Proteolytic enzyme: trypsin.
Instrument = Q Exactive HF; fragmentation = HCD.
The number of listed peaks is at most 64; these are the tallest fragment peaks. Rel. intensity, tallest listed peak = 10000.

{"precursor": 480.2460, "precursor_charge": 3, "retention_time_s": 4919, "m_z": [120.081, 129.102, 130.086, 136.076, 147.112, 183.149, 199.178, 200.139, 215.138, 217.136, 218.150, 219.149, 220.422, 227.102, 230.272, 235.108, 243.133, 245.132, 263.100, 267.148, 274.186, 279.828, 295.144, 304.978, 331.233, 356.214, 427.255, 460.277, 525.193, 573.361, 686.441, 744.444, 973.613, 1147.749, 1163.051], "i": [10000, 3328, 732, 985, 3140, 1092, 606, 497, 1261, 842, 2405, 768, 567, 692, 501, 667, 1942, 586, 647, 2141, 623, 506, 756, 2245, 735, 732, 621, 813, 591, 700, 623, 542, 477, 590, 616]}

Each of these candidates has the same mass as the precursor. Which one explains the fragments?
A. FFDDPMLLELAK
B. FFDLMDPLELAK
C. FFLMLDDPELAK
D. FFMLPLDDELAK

Option: A; peptide: FFDDPMLLELAK. Ion types: b and y; matched: 8 for A, 6 for B, 5 for C and 5 for D.

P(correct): 0.99
Assignments:
F immonium	120.081
y1-H2O+	129.102
y1-NH3+	130.086
y1+	147.112
y2-H2O+	200.139
internal-LE-CO	215.138
internal-ML-CO	217.136
y2+	218.150
internal-FD-CO	235.108
internal-LE	243.133
internal-ML	245.132
internal-FD	263.100
a2+	267.148
b2+	295.144
y3+	331.233
internal-LLE	356.214
internal-LELA	427.255
y4+	460.277
b4+	525.193
y5+	573.361
y6+	686.441